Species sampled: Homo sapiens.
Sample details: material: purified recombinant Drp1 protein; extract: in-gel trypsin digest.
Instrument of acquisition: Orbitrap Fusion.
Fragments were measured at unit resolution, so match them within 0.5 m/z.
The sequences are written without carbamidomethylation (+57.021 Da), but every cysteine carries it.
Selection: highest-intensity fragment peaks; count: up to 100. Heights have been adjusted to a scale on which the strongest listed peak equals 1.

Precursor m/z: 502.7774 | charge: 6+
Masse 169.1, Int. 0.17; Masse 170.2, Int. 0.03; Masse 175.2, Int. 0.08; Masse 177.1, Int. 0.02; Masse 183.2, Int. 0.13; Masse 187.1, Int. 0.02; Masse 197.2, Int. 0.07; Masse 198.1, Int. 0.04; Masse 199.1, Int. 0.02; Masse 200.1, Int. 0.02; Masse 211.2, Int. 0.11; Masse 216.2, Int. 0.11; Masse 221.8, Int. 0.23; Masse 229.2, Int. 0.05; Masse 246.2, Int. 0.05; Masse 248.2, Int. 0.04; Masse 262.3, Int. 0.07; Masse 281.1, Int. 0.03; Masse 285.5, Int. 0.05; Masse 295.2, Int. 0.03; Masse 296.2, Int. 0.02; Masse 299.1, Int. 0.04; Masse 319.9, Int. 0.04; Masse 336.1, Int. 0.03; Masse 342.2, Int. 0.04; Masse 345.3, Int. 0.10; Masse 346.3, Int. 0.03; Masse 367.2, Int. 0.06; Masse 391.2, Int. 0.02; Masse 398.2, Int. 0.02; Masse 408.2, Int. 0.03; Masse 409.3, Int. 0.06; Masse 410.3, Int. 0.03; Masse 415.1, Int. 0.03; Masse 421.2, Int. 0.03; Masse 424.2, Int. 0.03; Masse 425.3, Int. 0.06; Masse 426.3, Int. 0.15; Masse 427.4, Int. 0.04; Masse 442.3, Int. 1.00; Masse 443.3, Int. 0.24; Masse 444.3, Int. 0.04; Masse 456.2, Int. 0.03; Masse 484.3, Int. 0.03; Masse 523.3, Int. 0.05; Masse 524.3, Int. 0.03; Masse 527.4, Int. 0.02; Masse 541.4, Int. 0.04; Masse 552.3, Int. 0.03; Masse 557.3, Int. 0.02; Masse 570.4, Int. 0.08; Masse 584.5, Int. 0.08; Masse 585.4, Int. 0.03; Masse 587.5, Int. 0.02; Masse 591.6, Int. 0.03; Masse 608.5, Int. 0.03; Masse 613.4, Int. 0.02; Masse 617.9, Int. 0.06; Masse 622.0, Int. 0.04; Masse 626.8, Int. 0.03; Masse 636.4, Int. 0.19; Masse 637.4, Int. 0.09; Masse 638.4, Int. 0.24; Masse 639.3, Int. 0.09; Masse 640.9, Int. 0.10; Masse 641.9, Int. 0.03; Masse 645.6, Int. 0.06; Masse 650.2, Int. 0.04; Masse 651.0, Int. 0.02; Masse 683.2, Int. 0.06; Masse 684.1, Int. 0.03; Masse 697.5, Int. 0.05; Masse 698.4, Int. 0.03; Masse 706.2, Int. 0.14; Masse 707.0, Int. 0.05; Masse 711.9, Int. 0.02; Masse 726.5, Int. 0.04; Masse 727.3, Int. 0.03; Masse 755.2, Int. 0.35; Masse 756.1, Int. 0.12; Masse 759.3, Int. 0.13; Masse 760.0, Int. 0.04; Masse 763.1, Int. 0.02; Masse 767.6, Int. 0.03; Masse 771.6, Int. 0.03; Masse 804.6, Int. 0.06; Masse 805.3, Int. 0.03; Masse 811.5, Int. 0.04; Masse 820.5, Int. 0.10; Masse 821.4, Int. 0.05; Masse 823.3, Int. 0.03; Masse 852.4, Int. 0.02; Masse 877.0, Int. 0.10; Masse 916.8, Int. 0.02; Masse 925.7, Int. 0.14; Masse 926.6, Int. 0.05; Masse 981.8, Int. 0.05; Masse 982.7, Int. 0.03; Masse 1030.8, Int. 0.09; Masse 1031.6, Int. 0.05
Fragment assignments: 175.2 y1; 246.2 y2; 345.3 y3; 442.3 y4; 221.8 y4++; 541.4 y5; 638.4 y6; 216.2 b2; 426.3 b4; 636.4 b6; 767.6 b7; 759.3 b21+++; 295.2 b3-H2O; 408.2 b4-H2O; 409.3 b4-NH3; 427.4 b4 iso1; 443.3 y4 iso1; 637.4 b6 iso1; 639.3 y6 iso1
What it could be:
1) SKPIPIMPAS(+79.97)PQKGHAVNLLDVPVPVAR [confident, 99%]
Modified residues: phosphorylation on S10; Precursor error: +0.5 ppm; Share of listed intensity explained: 42%